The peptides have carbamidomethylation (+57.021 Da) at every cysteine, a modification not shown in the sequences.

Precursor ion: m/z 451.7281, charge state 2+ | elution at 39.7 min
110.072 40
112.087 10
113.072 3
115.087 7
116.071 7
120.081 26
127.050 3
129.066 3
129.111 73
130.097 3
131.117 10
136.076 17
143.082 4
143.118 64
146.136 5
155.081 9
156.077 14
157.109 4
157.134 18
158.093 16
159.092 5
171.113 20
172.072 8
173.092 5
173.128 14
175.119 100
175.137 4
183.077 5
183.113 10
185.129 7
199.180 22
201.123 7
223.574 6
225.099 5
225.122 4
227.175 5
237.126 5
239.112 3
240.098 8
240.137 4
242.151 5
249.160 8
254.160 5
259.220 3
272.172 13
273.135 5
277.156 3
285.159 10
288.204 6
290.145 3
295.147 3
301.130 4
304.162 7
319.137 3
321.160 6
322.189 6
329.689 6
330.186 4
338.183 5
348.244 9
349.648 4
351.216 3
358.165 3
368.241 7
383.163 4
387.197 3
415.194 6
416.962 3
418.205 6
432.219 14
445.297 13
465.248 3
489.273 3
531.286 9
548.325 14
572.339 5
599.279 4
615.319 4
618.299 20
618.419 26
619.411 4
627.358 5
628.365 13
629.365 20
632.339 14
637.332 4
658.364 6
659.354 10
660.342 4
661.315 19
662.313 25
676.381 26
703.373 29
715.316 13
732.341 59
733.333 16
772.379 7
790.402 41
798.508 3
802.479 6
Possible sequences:
  AVNWQER [0.95]
Molecular formula: C39H59N13O12 | Explained intensity: 30% | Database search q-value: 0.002 | Protein match: Opioid growth factor receptor-like protein 1 (OGFRL1, Q5TC84) | Location: 219-225 | Organism: Homo sapiens | Observed mass: 901.442 Da
Labelled peaks:
112.087  imm R-NH3
143.118  a2
157.109  y1-H2O
158.093  y1-NH3
159.092  imm W
171.113  b2
175.119  y1
285.159  b3
304.162  y2
358.165  y5-NH3++
415.194  y3-NH3
432.219  y3
618.299  y4
715.316  y5-NH3
732.341  y5

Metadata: Source species: Homo sapiens. For digestion, trypsin was used. Fragmentation by HCD; spectra measured on Q Exactive HF.